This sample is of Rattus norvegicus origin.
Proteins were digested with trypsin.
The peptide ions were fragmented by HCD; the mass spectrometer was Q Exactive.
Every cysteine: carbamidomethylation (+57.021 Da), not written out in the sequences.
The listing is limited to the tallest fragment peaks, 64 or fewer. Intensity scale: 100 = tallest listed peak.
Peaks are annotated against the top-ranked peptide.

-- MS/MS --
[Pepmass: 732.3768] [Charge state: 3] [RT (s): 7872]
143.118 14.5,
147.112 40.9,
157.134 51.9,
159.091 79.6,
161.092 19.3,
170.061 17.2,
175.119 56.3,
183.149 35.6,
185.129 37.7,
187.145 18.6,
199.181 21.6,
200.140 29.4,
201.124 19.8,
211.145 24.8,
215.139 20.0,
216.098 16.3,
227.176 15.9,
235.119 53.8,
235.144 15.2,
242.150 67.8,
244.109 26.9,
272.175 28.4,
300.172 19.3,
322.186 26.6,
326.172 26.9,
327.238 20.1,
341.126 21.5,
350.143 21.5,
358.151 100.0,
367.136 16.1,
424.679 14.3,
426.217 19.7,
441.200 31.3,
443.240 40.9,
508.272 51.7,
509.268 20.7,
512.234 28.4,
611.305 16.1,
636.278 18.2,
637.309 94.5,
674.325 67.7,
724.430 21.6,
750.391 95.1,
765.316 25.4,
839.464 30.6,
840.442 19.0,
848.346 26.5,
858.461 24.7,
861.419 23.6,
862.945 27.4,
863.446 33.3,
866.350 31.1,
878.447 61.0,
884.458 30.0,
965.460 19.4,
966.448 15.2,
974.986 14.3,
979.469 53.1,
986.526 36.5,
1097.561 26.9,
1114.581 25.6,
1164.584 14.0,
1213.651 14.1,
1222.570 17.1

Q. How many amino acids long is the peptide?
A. Residue count: 19.

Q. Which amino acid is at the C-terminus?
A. Lysine, i.e. K.

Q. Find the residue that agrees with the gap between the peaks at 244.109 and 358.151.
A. Gap of 114.042 observed, consistent with residue mass 114.043 for asparagine (N).

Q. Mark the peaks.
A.
| m/z | ion |
|---|---|
| 147.112 | y1 +K |
| 724.430 | y6 |
| 839.464 | y7 +N(deam) |
| 986.526 | y8 +F |
| 1114.581 | y9 +Q |
| 1213.651 | y10 +V |
| 862.945 | y15 2+ |
| 244.109 | b2 +WG |
| 358.151 | b3 +N |
| 861.419 | b15 2+ |
| 327.238 | y3-H2O |
| 1097.561 | y9-NH3 |
| 341.126 | b3-NH3 |
| 326.172 | int(PLD) |
| 441.200 | int(PLDD) |
| 512.234 | int(PLDDA) |
| 611.305 | int(PLDDAV) |
| 159.091 | Imm-W |
| 863.446 | y15 2+ isotope |

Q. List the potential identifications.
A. WGNIPLDDAVQFN(deam)HLEVVK
Est. probability: 98%

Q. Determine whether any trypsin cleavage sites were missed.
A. None.

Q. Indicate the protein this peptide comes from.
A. Glutaminase liver isoform, mitochondrial (Gls2, P28492), residues 552 to 570 (not unique: other genes encoding it, 1).